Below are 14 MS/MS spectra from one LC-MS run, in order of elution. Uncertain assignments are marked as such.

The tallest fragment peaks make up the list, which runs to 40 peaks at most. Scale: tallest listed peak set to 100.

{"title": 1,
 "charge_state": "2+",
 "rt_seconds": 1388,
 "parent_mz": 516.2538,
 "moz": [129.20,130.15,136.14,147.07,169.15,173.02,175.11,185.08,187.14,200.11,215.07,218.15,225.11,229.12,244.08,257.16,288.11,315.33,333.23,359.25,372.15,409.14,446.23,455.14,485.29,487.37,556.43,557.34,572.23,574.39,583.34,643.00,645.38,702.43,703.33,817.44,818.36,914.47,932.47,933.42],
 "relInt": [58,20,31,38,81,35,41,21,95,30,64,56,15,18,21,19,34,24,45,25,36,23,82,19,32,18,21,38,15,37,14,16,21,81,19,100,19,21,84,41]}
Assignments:
mz,ion
129.20,y(1)-H2O
147.07,y(1)
187.14,a(2)
200.11,y(2)-H2O
215.07,b(2)
218.15,y(2)
333.23,y(3)
359.25,a(4)
409.14,y(8)^2
446.23,y(4)
556.43,y(5)-H2O
574.39,y(5)
645.38,y(6)
702.43,y(7)
703.33,y(7) M+1
817.44,y(8)
818.36,y(8) M+1
914.47,y(9)-H2O
932.47,y(9)
933.42,y(9) M+1
Suggested sequence: VDDGAQLDAK, high
Theoretical neutral mass: 1030.4931 Da; Species: Mycolicibacterium smegmatis; Precursor neutral mass: 1030.493 Da; Order not fixed by the main ion series: none

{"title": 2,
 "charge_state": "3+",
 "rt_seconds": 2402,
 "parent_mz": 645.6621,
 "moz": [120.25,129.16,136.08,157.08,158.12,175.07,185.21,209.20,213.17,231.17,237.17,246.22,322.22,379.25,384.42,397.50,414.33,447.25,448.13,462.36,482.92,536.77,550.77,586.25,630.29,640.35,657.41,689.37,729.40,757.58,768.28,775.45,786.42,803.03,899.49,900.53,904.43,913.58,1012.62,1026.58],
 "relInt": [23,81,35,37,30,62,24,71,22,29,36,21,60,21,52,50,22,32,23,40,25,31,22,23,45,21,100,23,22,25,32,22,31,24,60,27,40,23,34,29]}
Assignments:
mz,ion
136.08,imm(Y)
157.08,y(1)-H2O
175.07,y(1)
209.20,a(2)
237.17,b(2)
414.33,y(3)-NH3
462.36,b(8)^2
657.41,y(5)
786.42,y(6) or b(7)
899.49,y(7)
900.53,y(7) M+1
1012.62,y(8)
Suggested sequence: HVGVEYTHILEPEQQR, fairly high
Theoretical neutral mass: 1933.9646 Da; Species: Mycolicibacterium smegmatis; Precursor neutral mass: 1933.964 Da; Order not fixed by the main ion series: H1-V2, G3-H8, L10-E11, P12-Q15

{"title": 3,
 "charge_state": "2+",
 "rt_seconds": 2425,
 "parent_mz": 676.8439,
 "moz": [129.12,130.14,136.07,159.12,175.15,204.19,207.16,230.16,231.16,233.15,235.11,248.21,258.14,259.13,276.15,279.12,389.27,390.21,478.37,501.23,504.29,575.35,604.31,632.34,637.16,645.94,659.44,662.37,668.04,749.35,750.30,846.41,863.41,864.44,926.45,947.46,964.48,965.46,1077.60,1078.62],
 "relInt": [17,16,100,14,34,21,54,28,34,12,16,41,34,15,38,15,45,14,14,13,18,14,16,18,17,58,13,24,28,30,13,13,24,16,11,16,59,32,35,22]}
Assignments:
mz,ion
175.15,y(1)
248.21,a(2)
258.14,b(2)-H2O
276.15,y(2) or b(2)
389.27,y(3) or b(3)
504.29,y(4)
604.31,b(5)
662.37,y(6)
668.04,parent-H2O^2
749.35,y(7)
750.30,y(7) M+1
846.41,y(8)-NH3
863.41,y(8)
864.44,y(8) M+1
947.46,b(9)-NH3 or y(9)-NH3
964.48,y(9)
965.46,y(9) M+1
1077.60,y(10)
1078.62,y(10) M+1
Suggested sequence: QFITNSGTDITR, high
Theoretical neutral mass: 1351.6732 Da; Species: Mycolicibacterium smegmatis; Precursor neutral mass: 1351.673 Da; Order not fixed by the main ion series: Q1-F2, G7-T8, D9-T11

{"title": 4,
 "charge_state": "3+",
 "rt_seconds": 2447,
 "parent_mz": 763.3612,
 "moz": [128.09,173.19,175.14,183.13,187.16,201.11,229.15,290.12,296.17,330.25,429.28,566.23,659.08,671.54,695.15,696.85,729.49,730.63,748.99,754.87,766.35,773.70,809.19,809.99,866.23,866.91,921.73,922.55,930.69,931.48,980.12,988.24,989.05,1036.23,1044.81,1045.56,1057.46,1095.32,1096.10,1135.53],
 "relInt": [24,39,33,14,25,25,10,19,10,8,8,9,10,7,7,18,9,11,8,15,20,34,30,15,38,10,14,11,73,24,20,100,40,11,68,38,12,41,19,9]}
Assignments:
mz,ion
173.19,a(2)
175.14,y(1)
183.13,b(2)-H2O
201.11,b(2)
290.12,y(2)
296.17,b(3)-H2O
429.28,b(4)
566.23,y(4)
659.08,y(17)^3
671.54,y(11)^2
695.15,y(5)
696.85,y(18)^3
730.63,y(19)^3
766.35,y(6)
773.70,y(13)^2
809.19,y(14)^2
866.23,y(15)^2
930.69,y(16)^2
988.24,y(17)^2
1044.81,y(18)^2
1057.46,y(9)
1095.32,y(19)^2
Suggested sequence: VTLDENAGFRQPGHAEFEDR, high
Theoretical neutral mass: 2287.0618 Da; Species: Mycolicibacterium smegmatis; Precursor neutral mass: 2287.062 Da; Order not fixed by the main ion series: G8-F9, R10-Q11, P12-H14, F17-E18

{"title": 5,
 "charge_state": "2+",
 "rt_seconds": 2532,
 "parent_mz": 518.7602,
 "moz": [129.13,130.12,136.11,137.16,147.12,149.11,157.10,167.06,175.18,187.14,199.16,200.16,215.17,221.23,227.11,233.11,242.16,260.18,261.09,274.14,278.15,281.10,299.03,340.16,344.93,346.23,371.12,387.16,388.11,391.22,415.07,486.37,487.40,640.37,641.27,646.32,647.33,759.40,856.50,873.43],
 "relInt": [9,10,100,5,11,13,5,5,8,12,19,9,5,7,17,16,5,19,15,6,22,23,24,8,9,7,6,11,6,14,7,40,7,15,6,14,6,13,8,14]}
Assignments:
mz,ion
129.13,y(1)-H2O
130.12,y(1)-NH3
147.12,y(1)
242.16,y(2)-H2O
260.18,y(2)
278.15,b(2)
391.22,b(3)
486.37,y(4)
487.40,y(4) M+1
646.32,y(5)
647.33,y(5) M+1
759.40,y(6)
856.50,y(7)-NH3
873.43,y(7)
Suggested sequence: YNLC[Carbamidomethyl]PEIK, high
Theoretical neutral mass: 1035.5059 Da; Precursor neutral mass: 1035.506 Da; Order not fixed by the main ion series: P5-E6

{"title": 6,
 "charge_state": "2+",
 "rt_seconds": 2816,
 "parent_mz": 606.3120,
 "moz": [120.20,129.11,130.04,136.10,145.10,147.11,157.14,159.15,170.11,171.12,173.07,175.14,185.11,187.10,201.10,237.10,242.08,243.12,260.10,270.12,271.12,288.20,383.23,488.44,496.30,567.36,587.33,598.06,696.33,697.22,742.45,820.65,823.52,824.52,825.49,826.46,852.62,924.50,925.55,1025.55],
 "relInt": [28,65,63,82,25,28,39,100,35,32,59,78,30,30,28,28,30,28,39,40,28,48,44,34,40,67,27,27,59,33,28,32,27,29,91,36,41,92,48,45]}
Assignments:
mz,ion
157.14,y(1)-H2O
175.14,y(1)
260.10,a(2)
270.12,b(2)-H2O
288.20,b(2)
383.23,y(3)
496.30,y(4)
567.36,y(5)
696.33,y(6)
697.22,y(6) M+1
825.49,y(7)
826.46,y(7) M+1
924.50,y(8)
925.55,y(8) M+1
1025.55,y(9)
Suggested sequence: WTVEEAIAHR, high
Theoretical neutral mass: 1210.6095 Da; Species: Mycolicibacterium smegmatis; Precursor neutral mass: 1210.609 Da; Order not fixed by the main ion series: A8-H9

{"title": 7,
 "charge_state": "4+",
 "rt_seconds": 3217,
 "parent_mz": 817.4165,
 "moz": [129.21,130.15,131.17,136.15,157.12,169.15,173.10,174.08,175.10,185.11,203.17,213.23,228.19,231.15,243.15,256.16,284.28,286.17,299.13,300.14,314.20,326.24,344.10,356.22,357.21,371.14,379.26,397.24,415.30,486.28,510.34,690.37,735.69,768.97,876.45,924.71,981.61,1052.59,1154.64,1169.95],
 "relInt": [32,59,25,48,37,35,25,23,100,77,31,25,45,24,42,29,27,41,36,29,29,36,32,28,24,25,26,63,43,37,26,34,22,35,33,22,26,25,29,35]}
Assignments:
mz,ion
136.15,imm(Y)
157.12,y(1)-H2O
175.10,y(1)
185.11,b(2)-H2O
203.17,b(2)
256.16,y(2)-H2O
286.17,b(3)-H2O
690.37,y(6)
981.61,y(8)
1052.59,y(9)
1169.95,y(19)^2
Suggested sequence: TTTTEAPVKHEYDRIPYLVAYQNNSTVR, fairly high
Theoretical neutral mass: 3265.6368 Da; Species: Mycolicibacterium smegmatis; Precursor neutral mass: 3265.637 Da; Order not fixed by the main ion series: T3-K9, H10-V19, Y21-Q22, N23-V27

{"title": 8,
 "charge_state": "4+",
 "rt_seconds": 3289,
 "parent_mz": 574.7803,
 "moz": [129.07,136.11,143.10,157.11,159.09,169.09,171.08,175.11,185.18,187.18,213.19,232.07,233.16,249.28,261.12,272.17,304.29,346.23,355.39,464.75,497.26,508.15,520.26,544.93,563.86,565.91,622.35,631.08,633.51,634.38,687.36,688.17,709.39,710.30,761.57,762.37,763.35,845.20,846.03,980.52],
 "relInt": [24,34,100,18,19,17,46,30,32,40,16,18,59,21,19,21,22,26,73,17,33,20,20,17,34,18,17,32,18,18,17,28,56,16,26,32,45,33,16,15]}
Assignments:
mz,ion
136.11,imm(Y)
143.10,a(2)
157.11,y(1)-H2O
171.08,b(2)
175.11,y(1)
232.07,y(2)
249.28,y(4)^2
355.39,y(6)^2
497.26,y(4)
687.36,b(12)^2
709.39,y(6)
710.30,y(6) M+1
980.52,y(9)
Suggested sequence: AVPYEYEIHTIGVDPDHQGR, fairly high
Theoretical neutral mass: 2295.0920 Da; Species: Mycolicibacterium smegmatis; Precursor neutral mass: 2295.092 Da; Order not fixed by the main ion series: A1-V2, P3-I11, V13-D14, P15-D16, H17-Q18

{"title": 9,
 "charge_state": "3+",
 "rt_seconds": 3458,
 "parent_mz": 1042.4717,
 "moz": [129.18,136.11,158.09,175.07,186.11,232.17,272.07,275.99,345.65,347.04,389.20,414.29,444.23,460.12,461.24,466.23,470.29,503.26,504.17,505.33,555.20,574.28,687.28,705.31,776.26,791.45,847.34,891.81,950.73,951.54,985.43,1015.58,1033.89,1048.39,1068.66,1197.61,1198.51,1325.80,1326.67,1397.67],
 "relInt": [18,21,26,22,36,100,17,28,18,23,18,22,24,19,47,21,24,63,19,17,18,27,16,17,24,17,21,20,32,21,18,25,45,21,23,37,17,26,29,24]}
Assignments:
mz,ion
158.09,y(1)-NH3
175.07,y(1)
275.99,y(2)
345.65,b(6)^2
347.04,y(3)
389.20,a(3)
776.26,b(14)^2
985.43,b(18)^2
1033.89,b(19)^2
1325.80,b(25)^2
Suggested sequence: ETWDSATSTWVTDAAMDTPIAAEAEQATR, low
Precursor neutral mass: 3124.393 Da

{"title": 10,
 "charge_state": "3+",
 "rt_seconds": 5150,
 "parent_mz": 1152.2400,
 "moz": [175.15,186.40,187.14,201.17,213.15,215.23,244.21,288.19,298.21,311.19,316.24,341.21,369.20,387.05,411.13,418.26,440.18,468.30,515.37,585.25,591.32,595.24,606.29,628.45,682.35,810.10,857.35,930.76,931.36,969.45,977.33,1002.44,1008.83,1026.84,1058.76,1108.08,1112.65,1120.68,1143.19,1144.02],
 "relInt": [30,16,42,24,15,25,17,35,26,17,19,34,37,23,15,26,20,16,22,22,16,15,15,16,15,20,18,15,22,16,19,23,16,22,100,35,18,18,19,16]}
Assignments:
mz,ion
175.15,y(1)
187.14,a(2)
215.23,b(2)
288.19,a(3)
298.21,b(3)-H2O
316.24,b(3)
369.20,b(4)-H2O
468.30,b(5)-H2O
515.37,a(6)
628.45,y(6)-NH3
Suggested sequence: TITAVGGLDDVEAVSVGAQQHGMVC[Carbamidomethyl]LNSSGQVVR, low
Precursor neutral mass: 3453.698 Da

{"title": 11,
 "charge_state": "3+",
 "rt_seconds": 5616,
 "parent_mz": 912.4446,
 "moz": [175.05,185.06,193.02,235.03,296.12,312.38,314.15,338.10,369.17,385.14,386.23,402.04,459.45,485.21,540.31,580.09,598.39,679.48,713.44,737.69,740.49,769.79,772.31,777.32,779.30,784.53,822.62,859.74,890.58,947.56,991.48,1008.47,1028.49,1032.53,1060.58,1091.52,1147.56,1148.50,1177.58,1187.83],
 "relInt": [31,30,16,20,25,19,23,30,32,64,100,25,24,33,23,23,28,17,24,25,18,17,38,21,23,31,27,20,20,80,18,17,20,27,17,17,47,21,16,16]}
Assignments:
mz,ion
175.05,y(1)
369.17,y(3)-NH3
386.23,y(3)
485.21,y(4)
598.39,y(5)
713.44,y(6)
784.53,y(7)
947.56,y(8)
1060.58,y(9)
1091.52,b(11)
1147.56,y(10)
1148.50,y(10) M+1
Suggested sequence: TM[Oxidation]KDGEGEGVAPTDALSIYADLVPNR, fairly high
Theoretical neutral mass: 2734.3120 Da; Precursor neutral mass: 2734.312 Da; Order not fixed by the main ion series: T1-A11, P12-L16, P24-N25

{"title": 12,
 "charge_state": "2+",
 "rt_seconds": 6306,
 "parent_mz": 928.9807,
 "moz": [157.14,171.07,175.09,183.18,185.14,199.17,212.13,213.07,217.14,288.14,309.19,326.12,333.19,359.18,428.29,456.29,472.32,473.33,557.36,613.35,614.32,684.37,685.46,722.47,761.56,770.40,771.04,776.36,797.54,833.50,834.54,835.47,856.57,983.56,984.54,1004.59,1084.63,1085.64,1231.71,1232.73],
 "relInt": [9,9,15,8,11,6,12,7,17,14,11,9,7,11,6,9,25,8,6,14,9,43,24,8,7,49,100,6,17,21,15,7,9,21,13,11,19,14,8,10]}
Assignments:
mz,ion
157.14,y(1)-H2O
175.09,y(1)
199.17,b(2)-H2O
217.14,b(2)
288.14,y(2)
359.18,y(3)
472.32,y(4)
473.33,y(4) M+1
684.37,y(6)
685.46,y(6) M+1
761.56,y(13)-H2O^2
770.40,y(13)^2
797.54,y(7)
983.56,y(8)
984.54,y(8) M+1
1084.63,y(9)
1085.64,y(9) M+1
1231.71,y(10)
Suggested sequence: SETPPNFTWLPDLALR, high
Theoretical neutral mass: 1855.9468 Da; Species: Mycolicibacterium smegmatis; Precursor neutral mass: 1855.947 Da; Order not fixed by the main ion series: S1-E2, P4-N6, P11-D12

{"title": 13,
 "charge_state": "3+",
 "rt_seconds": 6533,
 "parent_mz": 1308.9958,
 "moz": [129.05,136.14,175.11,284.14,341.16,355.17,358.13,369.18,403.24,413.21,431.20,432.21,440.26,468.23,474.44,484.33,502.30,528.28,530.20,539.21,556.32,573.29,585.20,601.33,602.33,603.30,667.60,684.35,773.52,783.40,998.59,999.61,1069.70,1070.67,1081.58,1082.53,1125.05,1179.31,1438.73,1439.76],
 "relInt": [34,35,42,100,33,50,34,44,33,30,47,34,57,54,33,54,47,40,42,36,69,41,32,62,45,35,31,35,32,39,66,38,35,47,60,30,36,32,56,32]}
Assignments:
mz,ion
129.05,y(1)-H2O
136.14,imm(Y)
355.17,y(3)-H2O
468.23,b(5)-NH3
556.32,b(6)
783.40,b(9)
998.59,y(10)
999.61,y(10) M+1
1069.70,y(11)
Suggested sequence: VVTANAVGAYADYC[Carbamidomethyl]VAPADFVAYVPDGVAPEAVASALLK, low
Precursor neutral mass: 3923.966 Da

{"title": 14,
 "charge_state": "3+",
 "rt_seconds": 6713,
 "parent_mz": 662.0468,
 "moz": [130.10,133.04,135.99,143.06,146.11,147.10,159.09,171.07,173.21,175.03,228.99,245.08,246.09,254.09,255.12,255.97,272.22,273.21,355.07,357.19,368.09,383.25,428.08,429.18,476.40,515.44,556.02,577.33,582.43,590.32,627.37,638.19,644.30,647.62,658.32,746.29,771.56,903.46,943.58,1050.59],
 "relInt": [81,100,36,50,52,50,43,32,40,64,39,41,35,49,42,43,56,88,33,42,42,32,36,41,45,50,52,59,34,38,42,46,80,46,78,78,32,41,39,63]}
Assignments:
mz,ion
143.06,a(2)
171.07,b(2)
175.03,y(1)
515.44,y(4)
658.32,y(11)^2
771.56,y(13)^2
943.58,y(8)
Suggested sequence: AVGTNLLQMILSIDLLNR, fairly high
Theoretical neutral mass: 1983.1187 Da; Species: Mycolicibacterium smegmatis; Precursor neutral mass: 1983.119 Da; Order not fixed by the main ion series: A1-V2, G3-N5, Q8-I10, L11-D14, L15-N17

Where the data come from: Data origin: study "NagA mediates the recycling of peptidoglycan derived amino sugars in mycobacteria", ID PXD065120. Species: Mycolicibacterium smegmatis. Whole-cell proteomics of Mycobacterium smegmatis wild type and a nagA deletion mutant grown in 7H9 medium to mid-exponential phase. The study asks how loss of the GlcNAc-6-P deacetylase NagA changes cell wall related protein abundance. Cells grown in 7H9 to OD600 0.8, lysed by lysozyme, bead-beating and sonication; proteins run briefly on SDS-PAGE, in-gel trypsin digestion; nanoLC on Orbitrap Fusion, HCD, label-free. Experimental condition: material: whole cells; medium: Middlebrook 7H9; time: mid-exponential phase (OD600 0.8); genotype: wild type. The proteins were cleaved with trypsin. Instrument | Orbitrap Fusion. Low-resolution MS/MS; allow 0.5 m/z on fragment masses.